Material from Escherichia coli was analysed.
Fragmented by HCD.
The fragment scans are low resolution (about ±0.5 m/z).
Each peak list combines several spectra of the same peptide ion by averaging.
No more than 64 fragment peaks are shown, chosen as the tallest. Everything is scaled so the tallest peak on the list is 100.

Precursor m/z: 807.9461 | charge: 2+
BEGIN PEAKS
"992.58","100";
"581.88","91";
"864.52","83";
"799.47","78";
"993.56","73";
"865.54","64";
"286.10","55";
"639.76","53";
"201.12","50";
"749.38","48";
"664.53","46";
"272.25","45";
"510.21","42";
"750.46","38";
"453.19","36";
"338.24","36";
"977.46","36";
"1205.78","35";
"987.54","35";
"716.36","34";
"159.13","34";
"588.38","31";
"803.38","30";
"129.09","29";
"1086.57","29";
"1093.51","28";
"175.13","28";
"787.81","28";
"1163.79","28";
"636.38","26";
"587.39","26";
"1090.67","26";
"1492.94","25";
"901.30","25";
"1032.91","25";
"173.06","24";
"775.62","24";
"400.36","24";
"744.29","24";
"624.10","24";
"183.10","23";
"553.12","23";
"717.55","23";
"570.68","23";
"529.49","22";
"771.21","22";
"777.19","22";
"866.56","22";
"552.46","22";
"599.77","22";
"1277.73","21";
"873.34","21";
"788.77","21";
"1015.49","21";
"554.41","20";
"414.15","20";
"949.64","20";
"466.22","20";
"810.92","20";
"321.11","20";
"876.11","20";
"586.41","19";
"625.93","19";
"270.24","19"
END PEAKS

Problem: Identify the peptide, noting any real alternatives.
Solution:
- Q[-17.0265]LIDGIKDLAVQYR | very high

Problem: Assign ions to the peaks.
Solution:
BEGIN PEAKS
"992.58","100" y8;
"581.88","91" y10^2;
"864.52","83" y7;
"799.47","78" unknown;
"993.56","73" y8 M+1;
"865.54","64" unknown;
"286.10","55" unknown;
"639.76","53" y11^2 or b12^2;
"201.12","50" unknown;
"749.38","48" y6;
"664.53","46" unknown;
"272.25","45" unknown;
"510.21","42" b5;
"750.46","38" unknown;
"453.19","36" b4;
"338.24","36" y2 or b3;
"977.46","36" unknown;
"1205.78","35" unknown;
"987.54","35" unknown;
"716.36","34" unknown;
"159.13","34" unknown;
"588.38","31" unknown;
"803.38","30" unknown;
"129.09","29" unknown;
"1086.57","29" unknown;
"1093.51","28" unknown;
"175.13","28" y1;
"787.81","28" unknown;
"1163.79","28" unknown;
"636.38","26" y5;
"587.39","26" unknown;
"1090.67","26" unknown;
"1492.94","25" unknown;
"901.30","25" unknown;
"1032.91","25" unknown;
"173.06","24" unknown;
"775.62","24" unknown;
"400.36","24" unknown;
"744.29","24" unknown;
"624.10","24" unknown;
"183.10","23" unknown;
"553.12","23" unknown;
"717.55","23" unknown;
"570.68","23" unknown;
"529.49","22" unknown;
"771.21","22" unknown;
"777.19","22" unknown;
"866.56","22" unknown;
"552.46","22" unknown;
"599.77","22" unknown;
"1277.73","21" y11 or b12;
"873.34","21" unknown;
"788.77","21" unknown;
"1015.49","21" unknown;
"554.41","20" unknown;
"414.15","20" unknown;
"949.64","20" unknown;
"466.22","20" y3;
"810.92","20" unknown;
"321.11","20" b3-NH3 or y2-NH3;
"876.11","20" unknown;
"586.41","19" unknown;
"625.93","19" unknown;
"270.24","19" unknown
END PEAKS